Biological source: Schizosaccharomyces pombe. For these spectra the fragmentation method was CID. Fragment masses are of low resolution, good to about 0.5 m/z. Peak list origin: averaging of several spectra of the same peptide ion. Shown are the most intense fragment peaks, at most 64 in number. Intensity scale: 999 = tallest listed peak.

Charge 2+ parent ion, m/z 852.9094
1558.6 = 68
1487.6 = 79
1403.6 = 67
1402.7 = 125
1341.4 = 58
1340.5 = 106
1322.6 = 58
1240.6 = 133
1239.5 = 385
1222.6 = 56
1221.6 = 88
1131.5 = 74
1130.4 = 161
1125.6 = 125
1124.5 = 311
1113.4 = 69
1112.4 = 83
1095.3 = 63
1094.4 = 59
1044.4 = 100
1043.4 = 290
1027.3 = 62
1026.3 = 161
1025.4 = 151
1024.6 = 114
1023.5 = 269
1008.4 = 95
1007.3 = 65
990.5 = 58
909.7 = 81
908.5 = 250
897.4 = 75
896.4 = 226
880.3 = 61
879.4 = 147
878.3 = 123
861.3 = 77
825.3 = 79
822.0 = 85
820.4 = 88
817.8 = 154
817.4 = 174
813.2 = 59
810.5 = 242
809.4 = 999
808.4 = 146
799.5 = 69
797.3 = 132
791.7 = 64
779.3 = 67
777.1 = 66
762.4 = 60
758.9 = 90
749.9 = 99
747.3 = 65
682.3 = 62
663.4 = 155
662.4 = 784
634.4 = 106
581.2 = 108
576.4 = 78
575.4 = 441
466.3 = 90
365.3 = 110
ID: TSNYDTDVFSPIFAK, probability 99%
Chemical formula: C78H113N17O26
Monoisotopic mass: 1703.8043 Da
Taxon: Schizosaccharomyces pombe
Stretches of unproven order: T1-S2, P11-I12
What each peak is: 365.3 (y3); 575.4 (y5); 662.4 (y6); 809.4 (y7); 908.5 (y8); 1023.5 (y9); 1124.5 (y10); 1239.5 (y11); 1402.7 (y12); 758.9 (y13^2+); 466.3 (b4); 581.2 (b5); 682.3 (b6); 797.3 (b7); 896.4 (b8); 1043.4 (b9); 1130.4 (b10); 1340.5 (b12); 1487.6 (b13); 1558.6 (b14); 1221.6 (y11-18); 749.9 (y13-18^2+); 779.3 (b7-18); 878.3 (b8-18); 879.4 (b8-17); 1025.4 (b9-18); 1026.3 (b9-17); 1112.4 (b10-18); 1322.6 (b12-18); 576.4 (y5 13C); 663.4 (y6 13C); 810.5 (y7 13C); 880.3 (b8-17 13C); 897.4 (b8 13C); 1024.6 (y9 13C); 1027.3 (b9-17 13C); 1044.4 (b9 13C); 1125.6 (y10 13C); 1131.5 (b10 13C); 1240.6 (y11 13C); 1341.4 (b12 13C); 1403.6 (y12 13C)